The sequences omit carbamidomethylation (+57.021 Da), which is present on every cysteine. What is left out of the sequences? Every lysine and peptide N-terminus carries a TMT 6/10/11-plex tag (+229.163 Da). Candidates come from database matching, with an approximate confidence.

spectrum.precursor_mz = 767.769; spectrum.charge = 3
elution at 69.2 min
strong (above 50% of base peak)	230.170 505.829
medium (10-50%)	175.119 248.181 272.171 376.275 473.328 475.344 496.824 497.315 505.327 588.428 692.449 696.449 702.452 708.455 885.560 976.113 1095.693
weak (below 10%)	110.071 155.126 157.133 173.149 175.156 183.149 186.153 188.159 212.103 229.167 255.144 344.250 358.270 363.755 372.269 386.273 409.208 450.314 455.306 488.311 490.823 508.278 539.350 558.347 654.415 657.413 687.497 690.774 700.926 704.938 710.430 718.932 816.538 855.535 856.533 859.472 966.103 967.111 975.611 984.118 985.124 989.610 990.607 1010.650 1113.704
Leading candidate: RKPST(ph)PLS(ph)EVIVK 0.50 / RKPS(ph)TPLS(ph)EVIVK 0.45
Assignments (top candidate): tag ion (230.170); y4++ (344.250); b2-NH3++ (363.755); b2++ (372.269); y1+ (376.275); b1+ (386.273); b4-H2O++ (455.306); y2+ (475.344); b5-H3PO4++ (505.829); y3+ (588.428); y4+ (687.497); y5+ (816.538); y6-H3PO4+ (885.560); b5-H3PO4+ (1010.650); y8-H3PO4+ (1095.693)

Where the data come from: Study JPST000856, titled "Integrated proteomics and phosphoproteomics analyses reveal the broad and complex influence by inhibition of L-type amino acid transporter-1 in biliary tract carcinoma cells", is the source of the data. organism=Homo sapiens. The protein sample was treated with trypsin for digestion. Recorded on Q Exactive.